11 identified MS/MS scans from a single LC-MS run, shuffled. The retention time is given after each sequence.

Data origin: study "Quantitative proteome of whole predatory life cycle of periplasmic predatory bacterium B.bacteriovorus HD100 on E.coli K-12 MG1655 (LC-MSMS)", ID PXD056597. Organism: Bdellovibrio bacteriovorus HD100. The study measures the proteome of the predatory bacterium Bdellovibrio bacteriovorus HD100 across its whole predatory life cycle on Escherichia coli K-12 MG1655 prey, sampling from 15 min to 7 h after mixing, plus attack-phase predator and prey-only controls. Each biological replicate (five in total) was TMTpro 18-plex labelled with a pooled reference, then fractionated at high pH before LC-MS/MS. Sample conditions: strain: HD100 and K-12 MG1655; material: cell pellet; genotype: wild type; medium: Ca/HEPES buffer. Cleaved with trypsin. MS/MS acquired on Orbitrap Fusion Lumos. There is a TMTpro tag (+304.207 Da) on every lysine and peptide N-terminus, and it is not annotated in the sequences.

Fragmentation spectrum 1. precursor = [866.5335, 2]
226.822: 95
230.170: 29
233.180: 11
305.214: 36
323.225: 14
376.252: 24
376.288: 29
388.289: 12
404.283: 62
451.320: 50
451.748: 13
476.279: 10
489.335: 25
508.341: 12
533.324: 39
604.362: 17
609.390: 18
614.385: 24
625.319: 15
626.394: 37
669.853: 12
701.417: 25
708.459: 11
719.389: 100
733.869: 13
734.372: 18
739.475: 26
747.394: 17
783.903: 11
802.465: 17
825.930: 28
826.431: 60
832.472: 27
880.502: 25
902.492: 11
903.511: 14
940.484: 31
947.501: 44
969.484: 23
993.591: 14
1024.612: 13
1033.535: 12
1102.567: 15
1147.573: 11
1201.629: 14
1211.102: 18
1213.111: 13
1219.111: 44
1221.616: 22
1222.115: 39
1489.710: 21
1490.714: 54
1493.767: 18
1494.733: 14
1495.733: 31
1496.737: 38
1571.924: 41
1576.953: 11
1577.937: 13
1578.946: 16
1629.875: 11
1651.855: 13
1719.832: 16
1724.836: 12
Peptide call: ALHLIGDVTGK
Confidence in the match: 99%
Other contenders: -
Peak assignments: 305.214 (intact tag); 376.252 (b(1)); 451.320 (y(1)); 489.335 (b(2)); 508.341 (y(2)); 609.390 (y(3)); 626.394 (b(3)); 708.459 (y(4)); 739.475 (b(4)); 880.502 (y(6)); 993.591 (y(7)); 1024.612 (b(7))
RT (min): 72.3

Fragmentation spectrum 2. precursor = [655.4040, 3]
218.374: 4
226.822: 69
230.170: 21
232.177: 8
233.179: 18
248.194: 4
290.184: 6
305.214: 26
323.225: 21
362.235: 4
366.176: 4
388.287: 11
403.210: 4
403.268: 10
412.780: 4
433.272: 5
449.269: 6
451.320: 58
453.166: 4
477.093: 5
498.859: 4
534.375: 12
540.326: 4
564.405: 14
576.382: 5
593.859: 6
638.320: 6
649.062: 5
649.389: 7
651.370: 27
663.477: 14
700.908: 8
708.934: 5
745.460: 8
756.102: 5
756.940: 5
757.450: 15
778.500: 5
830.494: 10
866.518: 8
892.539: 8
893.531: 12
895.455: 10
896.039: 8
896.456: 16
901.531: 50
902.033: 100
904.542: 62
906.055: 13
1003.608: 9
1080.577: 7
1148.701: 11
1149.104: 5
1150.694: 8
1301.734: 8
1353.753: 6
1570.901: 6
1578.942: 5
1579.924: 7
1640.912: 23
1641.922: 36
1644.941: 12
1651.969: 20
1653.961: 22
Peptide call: KSFGSADVLK
Confidence in the match: 98%
Other contenders: -
Peak assignments: 305.214 (intact tag); 412.780 (b(2)++); 451.320 (y(1)); 564.405 (y(2)); 593.859 (b(6)++); 651.370 (b(7)++); 663.477 (y(3)); 700.908 (b(8)++); 757.450 (b(9)++); 778.500 (y(4)); 1301.734 (b(7))
RT (min): 61.8

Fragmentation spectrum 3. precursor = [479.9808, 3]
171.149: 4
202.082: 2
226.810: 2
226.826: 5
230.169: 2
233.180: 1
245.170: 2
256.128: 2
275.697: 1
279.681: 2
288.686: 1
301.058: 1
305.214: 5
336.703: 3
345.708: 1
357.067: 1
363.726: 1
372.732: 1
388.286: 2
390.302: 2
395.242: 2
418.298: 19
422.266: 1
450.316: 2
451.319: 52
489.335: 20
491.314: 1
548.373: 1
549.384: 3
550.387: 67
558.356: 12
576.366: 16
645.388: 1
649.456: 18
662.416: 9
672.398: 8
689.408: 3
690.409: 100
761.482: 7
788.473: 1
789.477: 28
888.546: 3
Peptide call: LASNVVVK
Confidence in the match: 99%
Other contenders: -
Peak assignments: 202.082 (int SN); 275.697 (y(2)++); 305.214 (intact tag); 390.302 (a(1)); 418.298 (b(1)); 451.319 (y(1)); 489.335 (b(2)); 548.373 (a(3)); 550.387 (y(2)); 558.356 (b(3)-H2O); 576.366 (b(3)); 649.456 (y(3)); 662.416 (a(4)); 672.398 (b(4)-H2O); 690.409 (b(4)); 761.482 (a(5)); 789.477 (b(5)); 888.546 (b(6))
RT (min): 61.5

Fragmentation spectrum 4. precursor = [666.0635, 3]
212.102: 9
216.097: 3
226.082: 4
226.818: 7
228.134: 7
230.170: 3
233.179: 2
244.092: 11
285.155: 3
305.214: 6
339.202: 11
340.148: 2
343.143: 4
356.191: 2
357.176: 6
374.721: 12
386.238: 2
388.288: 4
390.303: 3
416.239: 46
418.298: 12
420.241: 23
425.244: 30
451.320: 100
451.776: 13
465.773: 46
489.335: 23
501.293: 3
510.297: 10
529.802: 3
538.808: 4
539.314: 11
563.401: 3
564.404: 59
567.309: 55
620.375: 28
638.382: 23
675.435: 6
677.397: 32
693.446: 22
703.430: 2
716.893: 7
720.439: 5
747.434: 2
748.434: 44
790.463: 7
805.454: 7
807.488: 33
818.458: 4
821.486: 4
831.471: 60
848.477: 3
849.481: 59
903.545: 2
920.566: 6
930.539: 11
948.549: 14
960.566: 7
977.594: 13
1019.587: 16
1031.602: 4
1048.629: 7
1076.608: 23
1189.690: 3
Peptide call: LAMGATVAGLNEIK
Confidence in the match: 99%
Other contenders: -
Peak assignments: 216.097 (int NE-CO); 226.082 (int NE-H2O); 228.134 (int LN); 244.092 (int NE); 285.155 (int GLN); 305.214 (intact tag); 356.191 (int AGLN); 357.176 (int LNE); 390.303 (a(1)); 418.298 (b(1)); 451.320 (y(1)); 489.335 (b(2)); 564.404 (y(2)); 620.375 (b(3)); 675.435 (y(3)-H2O); 677.397 (b(4)); 693.446 (y(3)); 720.439 (a(5)); 748.434 (b(5)); 790.463 (y(4)-NH3); 807.488 (y(4)); 821.486 (a(6)); 831.471 (b(6)-H2O); 849.481 (b(6)); 903.545 (y(5)-NH3); 920.566 (y(5)); 930.539 (b(7)-H2O); 948.549 (b(7)); 960.566 (y(6)-NH3); 977.594 (y(6)); 1019.587 (b(8)); 1031.602 (y(7)-NH3); 1048.629 (y(7)); 1076.608 (b(9)); 1189.690 (b(10))
RT (min): 81.4

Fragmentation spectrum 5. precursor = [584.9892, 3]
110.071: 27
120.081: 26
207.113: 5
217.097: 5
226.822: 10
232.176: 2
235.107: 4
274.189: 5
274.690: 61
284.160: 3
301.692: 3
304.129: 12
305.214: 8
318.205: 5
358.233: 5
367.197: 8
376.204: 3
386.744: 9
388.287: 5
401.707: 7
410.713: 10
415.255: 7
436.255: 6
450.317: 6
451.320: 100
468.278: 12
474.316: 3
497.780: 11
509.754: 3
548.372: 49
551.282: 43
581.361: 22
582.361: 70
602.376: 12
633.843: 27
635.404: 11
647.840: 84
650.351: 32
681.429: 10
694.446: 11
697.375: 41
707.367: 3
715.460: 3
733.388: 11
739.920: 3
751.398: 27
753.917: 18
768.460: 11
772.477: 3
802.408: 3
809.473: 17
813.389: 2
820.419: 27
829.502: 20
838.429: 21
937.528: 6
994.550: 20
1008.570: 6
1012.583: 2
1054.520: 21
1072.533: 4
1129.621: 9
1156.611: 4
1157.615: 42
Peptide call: MDVTSFSVMK
Confidence in the match: 99%
Other contenders: -
Peak assignments: 120.081 (F immonium); 305.214 (intact tag); 436.255 (b(1)); 451.320 (y(1)); 551.282 (b(2)); 582.361 (y(2)); 650.351 (b(3)); 681.429 (y(3)); 733.388 (b(4)-H2O); 751.398 (b(4)); 768.460 (y(4)); 820.419 (b(5)-H2O); 838.429 (b(5)); 1054.520 (b(7)-H2O); 1072.533 (b(7))
Further peaks fit a co-eluting peptide: YLLDQGYHVIPVSPK, charge 4, m/z 585.09; its peaks: 548.372 (y(2)); 581.361 (b(2)); 635.404 (y(3)); 694.446 (b(3)); 809.473 (b(4)); 937.528 (b(5)); 994.550 (b(6)); 1157.615 (b(7))
RT (min): 78.0

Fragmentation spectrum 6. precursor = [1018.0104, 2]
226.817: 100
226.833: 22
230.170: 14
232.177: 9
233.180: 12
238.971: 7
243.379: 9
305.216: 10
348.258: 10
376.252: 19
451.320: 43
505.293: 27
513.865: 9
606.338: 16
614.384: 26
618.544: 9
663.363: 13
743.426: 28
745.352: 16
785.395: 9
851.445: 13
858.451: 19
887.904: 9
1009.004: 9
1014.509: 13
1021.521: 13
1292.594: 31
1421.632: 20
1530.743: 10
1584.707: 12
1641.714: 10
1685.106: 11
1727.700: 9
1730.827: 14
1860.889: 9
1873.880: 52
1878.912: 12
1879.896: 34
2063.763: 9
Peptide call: AETGTSYYDEYK
Confidence in the match: 99%
Other contenders: -
Peak assignments: 305.216 (intact tag); 348.258 (a(1)); 376.252 (b(1)); 451.320 (y(1)); 505.293 (b(2)); 606.338 (b(3)); 614.384 (y(2)); 663.363 (b(4)); 743.426 (y(3)); 851.445 (b(6)); 858.451 (y(4)); 1009.004 (precursor-H2O++); 1014.509 (b(7)); 1021.521 (y(5)); 1292.594 (b(9)); 1421.632 (b(10)); 1530.743 (y(10)); 1584.707 (b(11))
RT (min): 55.2

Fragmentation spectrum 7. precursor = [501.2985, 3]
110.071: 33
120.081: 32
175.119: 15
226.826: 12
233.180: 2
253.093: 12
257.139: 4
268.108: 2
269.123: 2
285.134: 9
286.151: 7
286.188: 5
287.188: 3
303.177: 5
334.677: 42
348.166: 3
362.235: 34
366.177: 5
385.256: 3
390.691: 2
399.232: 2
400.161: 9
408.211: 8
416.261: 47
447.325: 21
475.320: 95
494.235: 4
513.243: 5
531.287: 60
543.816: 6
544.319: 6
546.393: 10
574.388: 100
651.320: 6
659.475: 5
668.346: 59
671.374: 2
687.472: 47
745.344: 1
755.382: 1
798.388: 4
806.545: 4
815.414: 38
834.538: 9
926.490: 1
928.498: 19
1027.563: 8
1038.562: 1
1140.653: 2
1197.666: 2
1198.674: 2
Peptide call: GIVLFHDIQR
Confidence in the match: 99%
Other contenders: -
Peak assignments: 110.071 (H immonium); 120.081 (F immonium); 175.119 (y(1)); 253.093 (int HD); 257.139 (y(4)-H2O++); 285.134 (int FH); 286.151 (y(2)-NH3); 303.177 (y(2)); 334.677 (y(5)++); 362.235 (b(1)); 366.177 (int HDI); 399.232 (y(3)-NH3); 400.161 (int FHD); 408.211 (y(6)++); 416.261 (y(3)); 447.325 (a(2)); 475.320 (b(2)); 494.235 (int HDIQ); 513.243 (int LFHD); 531.287 (y(4)); 543.816 (b(7)++); 544.319 (b(7)++ 13C); 546.393 (a(3)); 574.388 (b(3)); 651.320 (y(5)-NH3); 659.475 (a(4)); 668.346 (y(5)); 687.472 (b(4)); 798.388 (y(6)-NH3); 806.545 (a(5)); 815.414 (y(6)); 834.538 (b(5)); 928.498 (y(7)); 1027.563 (y(8)); 1140.653 (y(9))
RT (min): 68.9

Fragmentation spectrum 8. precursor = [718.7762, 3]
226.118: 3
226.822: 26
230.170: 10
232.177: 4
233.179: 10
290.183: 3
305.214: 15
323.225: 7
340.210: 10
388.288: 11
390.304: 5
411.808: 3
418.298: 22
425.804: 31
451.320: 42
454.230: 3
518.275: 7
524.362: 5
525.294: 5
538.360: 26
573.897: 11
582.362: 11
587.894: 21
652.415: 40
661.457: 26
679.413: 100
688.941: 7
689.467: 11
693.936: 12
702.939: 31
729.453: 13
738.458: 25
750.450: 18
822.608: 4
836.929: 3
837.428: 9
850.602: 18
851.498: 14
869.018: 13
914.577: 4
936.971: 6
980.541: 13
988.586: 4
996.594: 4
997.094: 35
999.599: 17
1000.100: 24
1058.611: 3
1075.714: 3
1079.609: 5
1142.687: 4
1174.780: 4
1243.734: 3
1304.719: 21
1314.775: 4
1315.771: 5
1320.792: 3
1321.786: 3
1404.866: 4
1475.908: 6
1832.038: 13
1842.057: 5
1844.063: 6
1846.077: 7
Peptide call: IKPQVETAPMK
Confidence in the match: 99%
Other contenders: -
Peak assignments: 226.118 (int PQ); 305.214 (intact tag); 340.210 (y(3)++); 390.304 (a(1)); 418.298 (b(1)); 425.804 (b(2)++); 451.320 (y(1)); 454.230 (int PQVE); 538.360 (b(4)++); 582.362 (y(2)); 587.894 (b(5)++); 652.415 (b(6)++); 679.413 (y(3)); 693.936 (b(7)-H2O++); 702.939 (b(7)++); 729.453 (b(8)-H2O++); 738.458 (b(8)++); 750.450 (y(4)); 822.608 (a(2)); 850.602 (b(2)); 851.498 (y(5)); 869.018 (y(10)++); 980.541 (y(6)); 1075.714 (b(4)); 1079.609 (y(7)); 1174.780 (b(5)); 1304.719 (y(9)); 1404.866 (b(7)); 1475.908 (b(8))
RT (min): 58.6

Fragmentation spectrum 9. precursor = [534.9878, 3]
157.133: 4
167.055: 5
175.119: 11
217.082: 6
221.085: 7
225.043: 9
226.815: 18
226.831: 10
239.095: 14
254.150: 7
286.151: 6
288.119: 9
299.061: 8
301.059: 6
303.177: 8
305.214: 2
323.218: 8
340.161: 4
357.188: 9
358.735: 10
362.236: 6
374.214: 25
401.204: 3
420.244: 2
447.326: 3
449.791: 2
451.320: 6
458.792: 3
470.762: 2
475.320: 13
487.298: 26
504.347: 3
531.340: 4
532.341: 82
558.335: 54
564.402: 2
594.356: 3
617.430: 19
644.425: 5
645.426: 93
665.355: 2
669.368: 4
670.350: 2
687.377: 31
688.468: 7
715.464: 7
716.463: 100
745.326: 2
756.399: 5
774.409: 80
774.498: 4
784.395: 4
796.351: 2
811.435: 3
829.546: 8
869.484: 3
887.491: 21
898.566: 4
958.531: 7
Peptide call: GLGLALSEALAQR
Confidence in the match: 99%
Other contenders: -
Peak assignments: 175.119 (y(1)); 217.082 (int SE); 286.151 (y(2)-NH3); 288.119 (int SEA); 303.177 (y(2)); 305.214 (intact tag); 357.188 (y(3)-NH3); 362.236 (b(1)); 374.214 (y(3)); 401.204 (int ALSE); 447.326 (a(2)); 470.762 (y(9)-H2O++); 475.320 (b(2)); 487.298 (y(4)); 504.347 (a(3)); 532.341 (b(3)); 558.335 (y(5)); 617.430 (a(4)); 645.426 (b(4)); 669.368 (y(6)-H2O); 670.350 (y(6)-NH3); 687.377 (y(6)); 688.468 (a(5)); 716.463 (b(5)); 756.399 (y(7)-H2O); 774.409 (y(7)); 829.546 (b(6)); 869.484 (y(8)-H2O); 887.491 (y(8)); 898.566 (b(7)-H2O); 958.531 (y(9))
RT (min): 85.1

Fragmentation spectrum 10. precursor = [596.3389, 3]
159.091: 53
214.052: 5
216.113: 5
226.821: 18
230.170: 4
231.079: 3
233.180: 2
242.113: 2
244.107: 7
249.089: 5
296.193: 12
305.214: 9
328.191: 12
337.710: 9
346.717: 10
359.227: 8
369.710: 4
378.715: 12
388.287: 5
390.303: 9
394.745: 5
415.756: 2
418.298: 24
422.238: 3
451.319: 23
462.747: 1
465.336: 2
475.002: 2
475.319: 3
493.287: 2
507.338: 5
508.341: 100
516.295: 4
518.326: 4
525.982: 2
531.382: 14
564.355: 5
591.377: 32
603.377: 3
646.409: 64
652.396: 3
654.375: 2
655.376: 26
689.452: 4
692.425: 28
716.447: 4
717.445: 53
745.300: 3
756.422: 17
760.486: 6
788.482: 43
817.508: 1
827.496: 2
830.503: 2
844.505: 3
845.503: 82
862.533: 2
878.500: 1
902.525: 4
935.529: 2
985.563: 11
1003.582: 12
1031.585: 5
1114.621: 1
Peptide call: LLDAAGWTM(+15.99)GK
Confidence in the match: 99%
Other contenders: -
Peak assignments: 159.091 (W immonium); 216.113 (int GW-CO); 231.079 (int TM(+15.99)-H2O); 244.107 (int GW); 249.089 (int TM(+15.99)); 296.193 (y(3)-CH4SO++); 305.214 (intact tag); 328.191 (y(3)++); 346.717 (y(4)-CH4SO++); 369.710 (y(4)-H2O++); 378.715 (y(4)++); 390.303 (a(1)); 418.298 (b(1)); 451.319 (y(1)); 462.747 (y(5)-H2O++); 508.341 (y(2)); 531.382 (b(2)); 591.377 (y(3)-CH4SO); 646.409 (b(3)); 655.376 (y(3)); 689.452 (a(4)); 692.425 (y(4)-CH4SO); 717.445 (b(4)); 756.422 (y(4)); 760.486 (a(5)); 788.482 (b(5)); 817.508 (a(6)); 827.496 (b(6)-H2O); 845.503 (b(6)); 878.500 (y(5)-CH4SO); 935.529 (y(6)-CH4SO); 1003.582 (a(7)); 1031.585 (b(7)); 1114.621 (b(8)-H2O)
RT (min): 78.8

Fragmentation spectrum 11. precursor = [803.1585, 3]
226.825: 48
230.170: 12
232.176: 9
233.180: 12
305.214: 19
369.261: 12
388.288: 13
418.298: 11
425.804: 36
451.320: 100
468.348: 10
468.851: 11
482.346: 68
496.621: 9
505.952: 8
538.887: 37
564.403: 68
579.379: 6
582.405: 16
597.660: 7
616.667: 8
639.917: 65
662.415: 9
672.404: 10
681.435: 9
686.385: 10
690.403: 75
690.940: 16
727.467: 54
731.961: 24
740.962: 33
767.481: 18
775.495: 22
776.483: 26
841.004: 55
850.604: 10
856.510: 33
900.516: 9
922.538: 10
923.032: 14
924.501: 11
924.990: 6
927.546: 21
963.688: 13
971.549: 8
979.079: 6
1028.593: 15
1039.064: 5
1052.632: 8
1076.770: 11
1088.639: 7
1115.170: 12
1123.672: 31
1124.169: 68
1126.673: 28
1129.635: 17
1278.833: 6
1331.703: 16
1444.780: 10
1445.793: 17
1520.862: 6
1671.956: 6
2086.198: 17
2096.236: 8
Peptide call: KLIISDTTAEYLK
Confidence in the match: 99%
Other contenders: -
Peak assignments: 305.214 (intact tag); 369.261 (b(1)++); 425.804 (b(2)++); 451.320 (y(1)); 482.346 (b(3)++); 538.887 (b(4)++); 564.403 (y(2)); 582.405 (b(5)++); 639.917 (b(6)++); 681.435 (b(7)-H2O++); 727.467 (y(3)); 731.961 (b(8)-H2O++); 740.962 (b(8)++); 767.481 (b(9)-H2O++); 776.483 (b(9)++); 841.004 (b(10)++); 850.604 (b(2)); 856.510 (y(4)); 922.538 (b(11)++); 923.032 (b(11)++ 13C); 927.546 (y(5)); 963.688 (b(3)); 979.079 (b(12)++); 1028.593 (y(6)); 1076.770 (b(4)); 1129.635 (y(7)); 1278.833 (b(6)); 1331.703 (y(9)); 1444.780 (y(10)); 1445.793 (y(10) 13C)
RT (min): 76.1